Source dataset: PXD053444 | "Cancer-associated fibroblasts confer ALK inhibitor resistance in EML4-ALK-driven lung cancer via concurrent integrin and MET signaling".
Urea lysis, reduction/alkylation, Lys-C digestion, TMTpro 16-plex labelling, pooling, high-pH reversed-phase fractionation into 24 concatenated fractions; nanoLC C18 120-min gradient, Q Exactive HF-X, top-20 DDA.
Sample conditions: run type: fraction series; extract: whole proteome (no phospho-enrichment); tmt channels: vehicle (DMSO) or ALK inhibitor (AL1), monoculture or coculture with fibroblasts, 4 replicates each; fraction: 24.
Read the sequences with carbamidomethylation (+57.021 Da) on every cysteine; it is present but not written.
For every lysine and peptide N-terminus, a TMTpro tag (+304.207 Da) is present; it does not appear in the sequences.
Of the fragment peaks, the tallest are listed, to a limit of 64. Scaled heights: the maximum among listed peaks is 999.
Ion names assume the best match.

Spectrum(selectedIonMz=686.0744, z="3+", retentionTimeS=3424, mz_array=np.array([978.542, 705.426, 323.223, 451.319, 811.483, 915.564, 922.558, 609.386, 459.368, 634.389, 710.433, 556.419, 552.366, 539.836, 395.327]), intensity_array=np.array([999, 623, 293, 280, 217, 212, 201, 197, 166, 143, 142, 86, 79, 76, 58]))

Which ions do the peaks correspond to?
451.319,y1
552.366,y2
609.386,y3
710.433,y4
811.483,y5
634.389,b3
705.426,b4
915.564,b6

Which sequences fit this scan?
VMVAPISGSVTTGTK (strong, 90%)